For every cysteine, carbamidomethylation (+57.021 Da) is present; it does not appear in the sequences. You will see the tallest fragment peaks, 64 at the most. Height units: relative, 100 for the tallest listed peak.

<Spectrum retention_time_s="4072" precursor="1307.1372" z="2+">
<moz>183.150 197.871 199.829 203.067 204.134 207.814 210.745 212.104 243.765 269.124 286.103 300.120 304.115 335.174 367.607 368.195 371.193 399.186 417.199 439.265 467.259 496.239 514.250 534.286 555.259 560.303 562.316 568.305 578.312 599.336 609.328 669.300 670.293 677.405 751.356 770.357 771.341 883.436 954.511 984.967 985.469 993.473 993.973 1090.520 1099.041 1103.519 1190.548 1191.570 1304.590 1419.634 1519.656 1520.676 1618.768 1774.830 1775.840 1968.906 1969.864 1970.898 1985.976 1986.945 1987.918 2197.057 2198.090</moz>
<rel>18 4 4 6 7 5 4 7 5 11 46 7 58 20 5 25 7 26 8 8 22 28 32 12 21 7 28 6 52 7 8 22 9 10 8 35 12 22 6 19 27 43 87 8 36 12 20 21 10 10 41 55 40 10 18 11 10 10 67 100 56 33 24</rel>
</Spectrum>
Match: SDTIPIPNGVVTN[+0.9840]NSGYITNGYMGK
Posterior probability: 75%
Other contenders: SDTIPIPNGVVTNN[+0.9840]SGYITNGYMGK (confidence 15%); SDTIPIPN[+0.9840]GVVTNNSGYITNGYMGK (confidence 10%)
Protein match: FMR1-interacting protein NUFIP2 (NUFIP2, Q7Z417); Position in protein: 181-205; Measured neutral mass: 2612.260 Da
Ion assignments under the best match:
203.067 → b2
204.134 → y2
212.104 → internal PN
269.124 → internal PNG
286.103 → b3-H2O
304.115 → b3
335.174 → y3
368.195 → internal PNGV
399.186 → b4-H2O
417.199 → b4
467.259 → internal PNGVV
496.239 → b5-H2O
514.250 → b5
555.259 → y5
609.328 → b6-H2O
669.300 → y6
770.357 → y7
883.436 → y8
984.967 → y19-H2O++
985.469 → y19-NH3++
993.973 → y19++
1090.520 → y21-NH3++
1099.041 → y21++
1103.519 → y10
1190.548 → y11
1304.590 → y12
1419.634 → y13
1520.676 → y14
1775.840 → y17
1968.906 → y19-H2O
1969.864 → y19-NH3
1986.945 → y19
2197.057 → y21

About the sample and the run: The sample was obtained from Homo sapiens. Experimental condition: strain: U2OS; treatment: hydroxyurea; time: 2 h; extract: His10-SUMO-2 conjugate purification (denaturing). Digested with trypsin. Precursors were fragmented using HCD.